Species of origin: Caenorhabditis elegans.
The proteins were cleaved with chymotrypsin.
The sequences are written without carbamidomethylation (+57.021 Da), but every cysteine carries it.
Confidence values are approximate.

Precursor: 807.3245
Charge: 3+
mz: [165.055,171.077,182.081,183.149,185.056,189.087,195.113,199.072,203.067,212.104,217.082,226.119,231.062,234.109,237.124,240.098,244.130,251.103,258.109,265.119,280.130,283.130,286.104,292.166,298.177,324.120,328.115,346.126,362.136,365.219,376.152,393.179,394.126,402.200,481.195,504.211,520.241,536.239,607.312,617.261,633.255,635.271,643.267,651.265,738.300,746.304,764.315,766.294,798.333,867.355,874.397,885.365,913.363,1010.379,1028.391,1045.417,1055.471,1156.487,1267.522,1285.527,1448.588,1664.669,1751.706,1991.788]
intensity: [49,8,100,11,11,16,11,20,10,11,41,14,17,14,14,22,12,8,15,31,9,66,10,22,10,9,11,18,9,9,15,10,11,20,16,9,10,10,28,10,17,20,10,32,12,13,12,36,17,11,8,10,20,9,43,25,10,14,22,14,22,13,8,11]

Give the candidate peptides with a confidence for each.
1. DDYKEDFDKEYSESEEQTY, probability 0.99

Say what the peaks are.
182.08: y1
283.13: y2
231.06: b2
394.13: b3
651.27: b5
766.29: b6
913.36: b7
1028.39: b8
1156.49: b9
1285.53: b10
643.27: b10++
1448.59: b11
1664.67: b13
1751.71: b14
265.12: y2-H2O
393.18: y3-H2O
738.30: y6-H2O
504.21: b4-H2O
633.26: b5-H2O
1010.38: b8-H2O
1267.52: b10-H2O
867.36: b14-H2O++
1991.79: b16-H2O
203.07: a2
885.37: a7
189.09: internal SE-CO
199.07: internal SE-H2O
217.08: internal SE
240.10: internal EQ-H2O
244.13: internal DK
251.10: internal YS
258.11: internal EQ
292.17: internal YK
328.12: internal ESE-H2O
346.13: internal ESE
520.24: internal KEDF
536.24: internal DYKE

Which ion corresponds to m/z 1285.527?
The peak at m/z 1285.527 is assigned to b10, which represents the first 10 residues (DDYKEDFDKE), charge 1+.